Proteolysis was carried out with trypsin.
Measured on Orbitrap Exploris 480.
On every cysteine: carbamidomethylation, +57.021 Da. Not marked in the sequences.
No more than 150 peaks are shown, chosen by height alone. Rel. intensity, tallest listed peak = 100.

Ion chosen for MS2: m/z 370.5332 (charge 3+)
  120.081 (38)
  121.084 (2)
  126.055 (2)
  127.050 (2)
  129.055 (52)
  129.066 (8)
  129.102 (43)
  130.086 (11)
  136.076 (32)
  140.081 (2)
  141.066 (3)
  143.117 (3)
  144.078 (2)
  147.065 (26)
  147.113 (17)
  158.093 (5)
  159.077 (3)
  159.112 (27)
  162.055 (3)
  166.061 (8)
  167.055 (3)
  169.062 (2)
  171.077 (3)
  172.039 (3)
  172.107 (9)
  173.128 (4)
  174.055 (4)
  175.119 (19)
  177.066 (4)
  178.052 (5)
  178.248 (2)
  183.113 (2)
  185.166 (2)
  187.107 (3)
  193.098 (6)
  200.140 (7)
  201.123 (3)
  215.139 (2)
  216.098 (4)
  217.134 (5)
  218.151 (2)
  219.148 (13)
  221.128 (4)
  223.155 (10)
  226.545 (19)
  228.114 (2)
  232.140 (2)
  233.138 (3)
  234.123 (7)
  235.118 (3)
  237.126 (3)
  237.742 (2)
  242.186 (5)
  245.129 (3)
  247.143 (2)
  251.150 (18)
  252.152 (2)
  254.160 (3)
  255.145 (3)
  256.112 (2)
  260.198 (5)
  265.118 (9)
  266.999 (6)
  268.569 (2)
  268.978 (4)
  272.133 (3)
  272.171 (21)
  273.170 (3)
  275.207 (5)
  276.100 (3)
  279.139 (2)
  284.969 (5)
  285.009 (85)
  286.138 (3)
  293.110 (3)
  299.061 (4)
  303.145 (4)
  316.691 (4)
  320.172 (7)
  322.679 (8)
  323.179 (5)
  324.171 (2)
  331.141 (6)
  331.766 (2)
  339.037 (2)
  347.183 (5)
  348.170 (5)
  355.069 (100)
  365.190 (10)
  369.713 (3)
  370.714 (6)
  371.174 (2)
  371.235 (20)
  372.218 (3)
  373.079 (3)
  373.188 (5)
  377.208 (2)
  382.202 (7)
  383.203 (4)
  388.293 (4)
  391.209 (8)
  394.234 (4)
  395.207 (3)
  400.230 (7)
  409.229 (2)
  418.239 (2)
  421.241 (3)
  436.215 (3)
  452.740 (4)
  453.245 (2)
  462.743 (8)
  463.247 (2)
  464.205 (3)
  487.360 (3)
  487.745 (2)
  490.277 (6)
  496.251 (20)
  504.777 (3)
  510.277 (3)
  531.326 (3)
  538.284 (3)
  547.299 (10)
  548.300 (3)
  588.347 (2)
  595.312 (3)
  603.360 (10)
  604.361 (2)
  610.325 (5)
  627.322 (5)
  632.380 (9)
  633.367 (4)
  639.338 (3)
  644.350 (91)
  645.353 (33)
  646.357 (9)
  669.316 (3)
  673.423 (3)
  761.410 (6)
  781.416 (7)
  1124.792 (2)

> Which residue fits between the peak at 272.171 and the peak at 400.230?
The two peaks differ by 128.059; this matches glutamine (Q), residue mass 128.059.

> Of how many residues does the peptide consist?
A total of 9 residues.

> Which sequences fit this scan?
TNLHPFQPR
Match confidence: very strong, 99%
Other possibilities: none

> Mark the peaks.
  120.081 imm. F
  121.084 imm. F isotope
  158.093 y_1-NH3
  175.119 y_1
  216.098 b_2
  254.160 y_2-H2O
  255.145 y_2-NH3
  272.171 y_2
  322.679 y_5++
  323.179 y_5++ isotope
  373.188 int. PFQ
  391.209 y_6++
  400.230 y_3
  504.777 y_8++
  547.299 y_4
  548.300 y_4 isotope
  627.322 y_5-NH3
  644.350 y_5
  645.353 y_5 isotope
  646.357 y_5 2nd isotope
  781.416 y_6

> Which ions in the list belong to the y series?
y1, y2, y3, y4, y5, y6 and y8.

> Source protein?
Probable glycine dehydrogenase (decarboxylating) subunit 2 (gcvPB, H9UCE6), residues 89 to 97.

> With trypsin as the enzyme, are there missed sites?
No site was missed.